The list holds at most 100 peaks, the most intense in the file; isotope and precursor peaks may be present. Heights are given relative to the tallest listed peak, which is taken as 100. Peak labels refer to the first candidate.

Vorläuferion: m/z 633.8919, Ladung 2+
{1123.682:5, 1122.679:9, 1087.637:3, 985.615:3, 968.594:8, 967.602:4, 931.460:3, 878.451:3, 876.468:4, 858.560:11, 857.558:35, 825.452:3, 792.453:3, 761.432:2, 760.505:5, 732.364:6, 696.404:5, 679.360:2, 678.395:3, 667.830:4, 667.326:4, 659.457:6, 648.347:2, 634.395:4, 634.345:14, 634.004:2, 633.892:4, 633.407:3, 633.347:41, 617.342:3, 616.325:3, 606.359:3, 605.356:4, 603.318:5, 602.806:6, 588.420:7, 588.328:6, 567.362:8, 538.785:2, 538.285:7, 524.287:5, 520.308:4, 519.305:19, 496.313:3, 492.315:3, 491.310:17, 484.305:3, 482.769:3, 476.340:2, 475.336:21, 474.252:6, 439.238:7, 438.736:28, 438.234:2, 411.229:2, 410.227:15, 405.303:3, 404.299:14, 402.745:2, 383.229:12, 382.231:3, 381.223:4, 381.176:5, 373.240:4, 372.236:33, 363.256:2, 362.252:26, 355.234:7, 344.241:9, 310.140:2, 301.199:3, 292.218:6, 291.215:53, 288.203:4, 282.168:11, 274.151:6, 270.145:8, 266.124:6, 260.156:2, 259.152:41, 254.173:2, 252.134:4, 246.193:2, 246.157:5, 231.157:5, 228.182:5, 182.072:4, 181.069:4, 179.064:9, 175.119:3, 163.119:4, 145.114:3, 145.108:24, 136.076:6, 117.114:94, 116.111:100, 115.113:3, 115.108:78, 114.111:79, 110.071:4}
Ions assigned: 116.111 tag reporter, 117.114 tag reporter, 114.111 tag reporter, 115.108 tag reporter, 291.215 y1, 857.558 y7, 362.252 y2, 145.108 cleaved tag, 475.336 y3, 410.227 b2, 383.229 PTAI internal, 282.168 b1, 858.560 y7+i, 344.241 y2-18, 270.145 PTA internal, 968.594 y8-17, 588.420 y4, 292.218 y1+i, 659.457 y5, 760.505 y6, 633.892 prec^2, 967.602 y8-18, 110.071 imm. H, 252.134 PTA-18 internal, 634.395 prec^2+i, 484.305 y8-18^2, 115.113 tag reporter, 985.615 y8, 496.313 PTAII internal, 382.231 a2, 792.453 b6, 476.340 y3+i, 254.173 a1, 411.229 b2+i, 363.256 y2+i, 679.360 b5
Plausible peptides:
1. [iTRAQ4plex]-HQPTAIIAK[iTRAQ4plex] (99%)
Mods: an iTRAQ 4-plex tag on the N-terminus and an iTRAQ 4-plex tag on K9
Precursor mass error: -0.5 ppm
From protein: Transketolase (Tkt, P40142)
Location: 233-241
Species: Mus musculus
Order not fixed by the main ion series: none

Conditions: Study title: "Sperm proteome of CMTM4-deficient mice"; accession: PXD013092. The biological material was derived from Mus musculus. The digest was prepared with trypsin. MS instrument: Q Exactive.